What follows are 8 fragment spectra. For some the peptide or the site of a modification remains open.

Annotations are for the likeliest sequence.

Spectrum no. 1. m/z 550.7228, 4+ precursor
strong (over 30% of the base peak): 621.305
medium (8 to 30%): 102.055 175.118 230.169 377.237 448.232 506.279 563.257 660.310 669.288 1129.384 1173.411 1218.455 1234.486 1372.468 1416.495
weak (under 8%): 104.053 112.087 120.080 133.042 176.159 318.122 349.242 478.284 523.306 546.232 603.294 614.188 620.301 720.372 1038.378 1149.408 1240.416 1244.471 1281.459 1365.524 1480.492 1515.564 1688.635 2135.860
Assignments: 175.12 (y1) | 448.23 (y3) | 563.26 (y4) | 660.31 (y5) | 1480.49 (y11) | 377.24 (b1) | 506.28 (b2) | 621.31 (b3) | 720.37 (b4) | 318.12 (y2-NH3) | 546.23 (y4-NH3) | 1416.50 (y11-CH4SO) | 1515.56 (y12-CH4SO) | 603.29 (b3-H2O) | 1244.47 (b8-H2O) | 1688.64 (b12-CH4SO) | 349.24 (a1) | 478.28 (a2) | 102.06 (immonium E) | 104.05 (immonium M) | 112.09 (immonium R-NH3) | 120.08 (immonium F) | 133.04 (immonium C(cam)) | 230.17 (tag ion)
Candidate peptides:
* [TMT6plex]-FEDVNEC[Carbamidomethyl]TM[Oxidation]MPDLC[Carbamidomethyl]R, carrying a calcium ion in place of two protons (+37.947 Da) at an undetermined site: 55%
* [TMT6plex]-FEDVNEC[Carbamidomethyl]TMM[Oxidation]PDLC[Carbamidomethyl]R plus a calcium ion in place of two protons (+37.947 Da), site not determined: 35%

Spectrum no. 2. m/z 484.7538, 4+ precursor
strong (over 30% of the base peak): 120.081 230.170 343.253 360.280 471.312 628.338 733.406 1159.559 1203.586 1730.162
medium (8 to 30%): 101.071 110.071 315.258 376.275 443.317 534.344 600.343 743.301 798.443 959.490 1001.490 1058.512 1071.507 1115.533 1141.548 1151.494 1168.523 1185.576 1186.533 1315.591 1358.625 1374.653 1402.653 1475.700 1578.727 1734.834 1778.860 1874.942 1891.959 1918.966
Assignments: no assignments
Candidate peptides: not identified

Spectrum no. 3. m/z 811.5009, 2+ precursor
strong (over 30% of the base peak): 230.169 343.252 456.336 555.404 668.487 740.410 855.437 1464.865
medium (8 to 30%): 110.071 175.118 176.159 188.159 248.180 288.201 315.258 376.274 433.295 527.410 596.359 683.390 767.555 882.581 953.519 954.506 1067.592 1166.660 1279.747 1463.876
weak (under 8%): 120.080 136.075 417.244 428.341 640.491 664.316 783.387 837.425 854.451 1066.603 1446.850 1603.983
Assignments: 376.27 (y1) | 433.30 (y2) | 596.36 (y3) | 683.39 (y4) | 740.41 (y5) | 855.44 (y6) | 954.51 (y7) | 1067.59 (y8) | 1166.66 (y9) | 1279.75 (y10) | 343.25 (b1) | 456.34 (b2) | 555.40 (b3) | 668.49 (b4) | 767.56 (b5) | 882.58 (b6) | 837.43 (y6-H2O) | 315.26 (a1) | 428.34 (a2) | 527.41 (a3) | 640.49 (a4) | 136.08 (immonium Y) | 230.17 (tag ion)
Candidate peptides:
* [TMT6plex]-LLVIVN[Deamidated]GSYGK[TMT6plex]: 99%
Intensity explained: 81% | Bond coverage: 10 of 10

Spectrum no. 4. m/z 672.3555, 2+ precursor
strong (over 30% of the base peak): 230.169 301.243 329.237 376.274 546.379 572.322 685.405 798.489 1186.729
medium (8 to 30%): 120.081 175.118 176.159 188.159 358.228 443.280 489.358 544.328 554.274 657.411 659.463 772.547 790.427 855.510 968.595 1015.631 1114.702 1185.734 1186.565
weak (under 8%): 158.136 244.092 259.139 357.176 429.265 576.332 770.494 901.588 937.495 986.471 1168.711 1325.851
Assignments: 175.12 (y1) | 554.27 (y4) | 986.47 (y8) | 358.23 (b1) | 429.27 (b2) | 576.33 (b3) | 790.43 (b5) | 937.50 (b6) | 259.14 (y2-NH3) | 120.08 (immonium F) | 230.17 (tag ion)
Candidate peptides:
* [TMT6plex]-QAFVDFMTR: 85%
* other: 15%
Intensity explained: 24% | Bond coverage: 6 of 8 | Peptide ends: one end was not made by the enzyme

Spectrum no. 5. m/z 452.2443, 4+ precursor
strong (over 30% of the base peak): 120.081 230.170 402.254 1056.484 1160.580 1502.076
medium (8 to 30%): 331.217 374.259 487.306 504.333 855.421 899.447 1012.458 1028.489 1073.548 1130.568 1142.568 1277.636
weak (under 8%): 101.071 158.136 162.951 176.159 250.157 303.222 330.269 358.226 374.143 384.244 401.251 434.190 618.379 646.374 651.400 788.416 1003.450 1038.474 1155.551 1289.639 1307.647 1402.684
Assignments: 504.33 (y2) | 651.40 (y3) | 1073.55 (y7) | 1160.58 (y8) | 1307.65 (y9) | 331.22 (b1) | 402.25 (b2) | 646.37 (b4) | 1056.48 (b8) | 1155.55 (b9) | 487.31 (y2-NH3) | 899.45 (y5-H2O) | 1142.57 (y8-H2O) | 1289.64 (y9-H2O) | 384.24 (b2-H2O) | 1038.47 (b8-H2O) | 303.22 (a1) | 374.26 (a2) | 618.38 (a4) | 1028.49 (a8) | 101.07 (immonium Q) | 120.08 (immonium F) | 230.17 (tag ion)
Candidate peptides:
* [TMT6plex]-TAPFSGVEVFQK[TMT6plex], carrying a calcium ion in place of two protons (+37.947 Da) at an undetermined site: 90%

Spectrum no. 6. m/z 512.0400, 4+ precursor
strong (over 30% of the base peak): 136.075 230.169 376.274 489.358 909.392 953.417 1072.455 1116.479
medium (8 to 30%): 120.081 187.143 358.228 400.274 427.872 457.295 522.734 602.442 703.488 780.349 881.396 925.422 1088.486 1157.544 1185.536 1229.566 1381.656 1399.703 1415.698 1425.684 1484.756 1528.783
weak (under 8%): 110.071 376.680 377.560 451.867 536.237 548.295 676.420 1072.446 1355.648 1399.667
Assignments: 376.27 (y1) | 489.36 (y2) | 602.44 (y3) | 703.49 (y4) | 358.23 (b1) | 457.30 (b2) | 953.42 (b6) | 1116.48 (b7) | 1229.57 (b8) | 400.27 (y5-NH3²⁺) | 1425.68 (b10-H2O) | 925.42 (a6) | 1088.49 (a7) | 136.08 (immonium Y) | 230.17 (tag ion)
Candidate peptides:
* [TMT6plex]-QVTNNEYIITIIK[TMT6plex] with a calcium ion in place of two protons (+37.947 Da); the site is not settled: 90%

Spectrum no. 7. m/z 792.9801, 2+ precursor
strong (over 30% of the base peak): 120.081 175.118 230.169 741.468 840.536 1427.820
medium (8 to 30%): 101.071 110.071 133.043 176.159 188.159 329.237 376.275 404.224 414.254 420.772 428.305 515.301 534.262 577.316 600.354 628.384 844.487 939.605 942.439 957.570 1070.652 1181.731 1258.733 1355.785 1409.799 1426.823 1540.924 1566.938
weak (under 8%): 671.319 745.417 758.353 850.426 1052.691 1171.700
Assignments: 175.12 (y1) | 404.22 (y3) | 745.42 (y6) | 844.49 (y7) | 957.57 (y8) | 1070.65 (y9) | 1171.70 (y10) | 1258.73 (y11) | 414.25 (b2) | 515.30 (b3) | 628.38 (b4) | 741.47 (b5) | 840.54 (b6) | 939.61 (b7) | 1052.69 (b8) | 1181.73 (b9) | 101.07 (immonium Q) | 230.17 (tag ion)
Candidate peptides:
* [TMT6plex]-PSTILVVLETQR: 99%
Intensity explained: 48% | Bond coverage: 10 of 11

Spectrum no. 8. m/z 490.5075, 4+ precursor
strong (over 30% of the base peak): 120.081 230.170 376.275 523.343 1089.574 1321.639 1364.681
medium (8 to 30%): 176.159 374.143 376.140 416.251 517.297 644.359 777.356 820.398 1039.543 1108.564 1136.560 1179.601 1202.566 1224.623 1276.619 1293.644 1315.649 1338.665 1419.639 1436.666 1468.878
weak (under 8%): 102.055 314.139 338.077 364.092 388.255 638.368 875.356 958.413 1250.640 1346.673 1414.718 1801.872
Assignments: no assignments
Candidate peptides: unidentified

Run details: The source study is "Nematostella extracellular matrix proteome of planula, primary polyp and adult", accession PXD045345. The sample under study is from Nematostella vectensis. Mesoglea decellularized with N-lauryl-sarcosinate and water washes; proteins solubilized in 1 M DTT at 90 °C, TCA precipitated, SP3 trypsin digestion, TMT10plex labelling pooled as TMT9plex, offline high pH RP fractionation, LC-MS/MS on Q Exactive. The peptides result from digestion with trypsin. Acquisition instrument: Q Exactive.